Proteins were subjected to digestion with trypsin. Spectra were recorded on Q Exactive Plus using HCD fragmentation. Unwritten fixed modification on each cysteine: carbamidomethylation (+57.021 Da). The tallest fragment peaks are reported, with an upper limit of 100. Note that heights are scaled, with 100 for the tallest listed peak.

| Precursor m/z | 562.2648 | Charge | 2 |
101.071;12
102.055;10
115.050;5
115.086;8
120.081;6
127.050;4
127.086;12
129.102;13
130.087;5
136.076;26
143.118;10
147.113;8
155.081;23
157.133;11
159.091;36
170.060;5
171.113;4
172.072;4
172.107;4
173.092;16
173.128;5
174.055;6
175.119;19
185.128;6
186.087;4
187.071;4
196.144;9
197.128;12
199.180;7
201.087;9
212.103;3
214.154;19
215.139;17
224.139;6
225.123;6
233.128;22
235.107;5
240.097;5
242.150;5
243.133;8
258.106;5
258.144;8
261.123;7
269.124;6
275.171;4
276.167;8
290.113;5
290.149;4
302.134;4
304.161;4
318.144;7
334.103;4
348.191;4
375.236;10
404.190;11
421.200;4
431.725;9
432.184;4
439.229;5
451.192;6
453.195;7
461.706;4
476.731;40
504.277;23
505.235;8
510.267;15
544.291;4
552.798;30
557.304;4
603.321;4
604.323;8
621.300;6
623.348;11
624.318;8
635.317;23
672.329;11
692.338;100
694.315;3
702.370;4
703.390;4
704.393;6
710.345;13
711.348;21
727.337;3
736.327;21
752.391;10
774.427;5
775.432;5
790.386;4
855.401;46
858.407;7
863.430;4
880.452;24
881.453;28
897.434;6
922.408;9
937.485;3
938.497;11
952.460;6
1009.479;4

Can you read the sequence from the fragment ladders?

Taking the precursor at m/z 562.2648 with its charge of 2+, we get a neutral mass of 1122.515 Da.

y series, reading in from the C-terminus, initial value water plus a proton (19.018):
y1 175.119: +156.101 = R
y2 276.167: +101.048 = T
y3 375.236: +99.069 = V
y4 504.277: +129.041 = E
y5 635.317: +131.040 = M
y6 692.338: +57.021 = G
y7 855.401: +163.063 = Y
y8 952.460: +97.059 = P
y9 1009.479: +57.019 = G
Gap between the last y ion and the whole peptide (MH+): 114.04 = tentatively N, or G + G

b fragments, read from the N-terminus, starting with one proton (1.007):
b? 115.050: +114.043 = tentatively N, or G + G
b? 172.072: +57.022 = G
b? 269.124: +97.052 = P
b? 432.184: +163.060 = Y

From these steps alone: [114.043]GPYGMEVTR.

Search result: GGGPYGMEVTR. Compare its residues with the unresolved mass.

114.043 = GG (calculated 114.043)
The whole peptide comes to 1122.513 Da, against 1122.515 measured.

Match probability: 0.99
Peak annotations:
- 102.055: E immonium
- 115.050: b2
- 136.076: Y immonium
- 172.072: b3
- 175.119: y1
- 212.103: internal GGP
- 269.124: b4
- 276.167: y2
- 318.144: internal GPY
- 375.236: y3
- 404.190: a5
- 432.184: b5
- 476.731: y8++
- 504.277: y4
- 635.317: y5
- 692.338: y6
- 855.401: y7
- 952.460: y8
- 1009.479: y9